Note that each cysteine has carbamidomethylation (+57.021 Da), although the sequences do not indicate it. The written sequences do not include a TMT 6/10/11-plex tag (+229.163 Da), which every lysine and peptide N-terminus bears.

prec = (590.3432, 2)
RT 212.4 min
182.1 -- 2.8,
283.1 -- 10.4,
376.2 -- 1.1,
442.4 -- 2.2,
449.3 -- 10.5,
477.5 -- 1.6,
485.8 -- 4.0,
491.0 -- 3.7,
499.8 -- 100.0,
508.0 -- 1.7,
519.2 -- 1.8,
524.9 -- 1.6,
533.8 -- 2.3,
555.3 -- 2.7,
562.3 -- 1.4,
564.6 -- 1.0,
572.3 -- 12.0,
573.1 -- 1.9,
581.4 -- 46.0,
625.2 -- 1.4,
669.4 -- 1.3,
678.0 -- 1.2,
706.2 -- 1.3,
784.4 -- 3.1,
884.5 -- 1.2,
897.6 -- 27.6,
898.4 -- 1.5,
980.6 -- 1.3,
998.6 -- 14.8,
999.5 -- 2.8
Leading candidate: LVINDLTY (prob. 0.99)
Modified residues: only the fixed ones
Theoretical neutral mass: 1178.6750 Da
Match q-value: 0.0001
Protein match: Calcium uniporter protein (Mcu, A6K3V1)
Location: 150-157
Protein's organism: Rattus norvegicus
Measured neutral mass: 1178.672 Da
Termini: one end was not made by the enzyme
Explained peaks: 182.1 y1, 283.1 y2, 442.4 b2, 555.3 b3, 581.4 parent-18^2+, 784.4 b5, 897.6 b6, 898.4 b6 M+1, 980.6 b7-18, 998.6 b7, 999.5 b7 M+1

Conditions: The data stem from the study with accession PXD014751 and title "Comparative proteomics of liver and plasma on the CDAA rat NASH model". Biological source: Rattus norvegicus. The sample: strain: Han Wistar (RjHan:WI); time: 12 weeks on diet; diet: CDAA and CSAA animals mixed in one TMT plex. Digestion of the proteins employed trypsin. Precursors were fragmented using CID; instrument: Orbitrap Fusion Lumos. MS2 resolution: low (0.5 m/z tolerance).